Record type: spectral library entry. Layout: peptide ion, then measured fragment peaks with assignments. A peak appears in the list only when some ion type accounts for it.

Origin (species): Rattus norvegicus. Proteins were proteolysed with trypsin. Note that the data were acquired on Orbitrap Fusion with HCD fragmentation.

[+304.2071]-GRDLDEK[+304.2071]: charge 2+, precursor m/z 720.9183
(861.4754,100) = b5, (633.3645,22) = b3, (580.3627,19) = y2, (990.5176,14) = b6, (844.4490,13) = b5-NH3
(616.3378,12) = b3-NH3, (451.3201,11) = y1, (518.3372,11) = b2, (712.4061,10) = prec-NH3++, (305.2143,9) = tag ion
(808.4738,5) = y4, (562.3524,5) = y2-H2O, (746.4484,4) = b4, (718.4533,4) = a4, (362.2362,4) = b1
(729.4218,4) = b4-NH3, (501.3111,4) = b2-NH3, (431.2415,3) = b5++, (843.4632,3) = b5-H2O, (711.9149,3) = prec-H2O++
(923.4995,3) = y5, (973.4906,3) = b6-NH3, (695.3893,2) = y3
ID confidence: near certain

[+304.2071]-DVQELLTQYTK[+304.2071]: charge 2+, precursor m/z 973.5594
(420.2416,100) = b1, (776.4116,77) = b4, (889.4957,54) = b5, (451.3203,47) = y1, (647.3691,38) = b3
(552.3685,34) = y2, (519.3104,32) = b2, (715.4316,31) = y3, (1002.5803,26) = b6, (944.5385,24) = y5
(305.2144,15) = tag ion, (1085.6169,13) = b7-H2O, (748.4175,13) = a4, (861.5016,11) = a5, (491.3152,10) = a2
(1057.6202,9) = y6, (843.4896,9) = y4, (826.4626,8) = y4-NH3, (619.3737,8) = a3, (1103.6293,8) = b7
(1213.6714,5) = b8-H2O, (1231.6849,5) = b8, (825.4800,5) = y4-H2O, (371.1930,5) = internal QEL, (357.1772,4) = internal VQE
(258.1089,4) = internal QE, (136.0758,3) = Y immonium, (230.1139,3) = internal TQ, (1170.7061,3) = y7, (240.0981,3) = internal QE-H2O
ID confidence: near certain

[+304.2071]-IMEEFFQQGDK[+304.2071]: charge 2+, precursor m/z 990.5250
(418.2988,100) = b1, (451.3204,85) = y1, (305.2147,64) = tag ion, (390.3039,56) = a1, (807.4254,55) = b4
(623.3694,43) = y3, (678.3828,33) = b3, (954.4937,31) = b5, (549.3395,30) = b2, (120.0812,14) = F immonium
(926.4979,14) = a5, (1229.6234,13) = b7, (779.4286,12) = a4, (566.3469,11) = y2, (1101.5615,11) = b6
(751.4269,10) = y4, (734.4009,10) = y4-NH3, (390.1337,9) = internal MEE, (650.3871,9) = a3, (1026.5548,9) = y6
(862.4597,8) = y5-NH3, (1073.5659,6) = a6, (1529.7220,6) = b10, (1173.6188,5) = y7, (261.0908,5) = internal ME
(1357.6779,5) = b8, (861.4783,4) = y5-H2O, (879.4859,4) = y5, (406.1614,4) = internal EEF, (521.3450,4) = a2
(733.4180,3) = y4-H2O, (936.4832,3) = b5-H2O, (1302.6653,3) = y8, (1413.6984,3) = y9-H2O
ID confidence: near certain

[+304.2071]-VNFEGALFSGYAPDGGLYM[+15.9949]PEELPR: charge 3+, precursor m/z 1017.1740
(740.3936,100) = y6, (922.4952,83) = b6, (404.2825,46) = b1, (514.2983,45) = y4, (1213.6201,42) = y11-CH4SO
(518.3257,42) = b2, (120.0810,42) = F immonium, (385.2554,38) = y3, (1035.5787,32) = b7, (136.0757,32) = Y immonium
(851.4610,32) = b5, (1426.7018,31) = y13-CH4SO 13C, (272.1716,30) = y2, (1425.6993,29) = y13-CH4SO, (175.1190,25) = y1
(376.2877,24) = a1, (665.3941,24) = b3, (305.2143,23) = tag ion, (794.4368,23) = b4, (255.1450,21) = y2-NH3
(986.4933,17) = y8-CH4SO, (894.5009,12) = a6, (637.3985,10) = a3, (1497.7379,9) = y14-CH4SO 13C, (213.0869,9) = internal PD
(1496.7374,8) = y14-CH4SO, (334.1393,8) = internal FEG, (356.1448,8) = internal PEE, (1803.8549,7) = y17-CH4SO, (227.1028,7) = internal PE
(1328.6437,7) = y12-CH4SO, (643.3408,7) = y5, (469.2297,7) = internal PEEL, (308.1240,7) = internal SGY, (158.0924,6) = y1-NH3
(327.1295,6) = internal PDGG, (262.1187,6) = internal NF, (1716.8207,5) = y16-CH4SO
ID confidence: near certain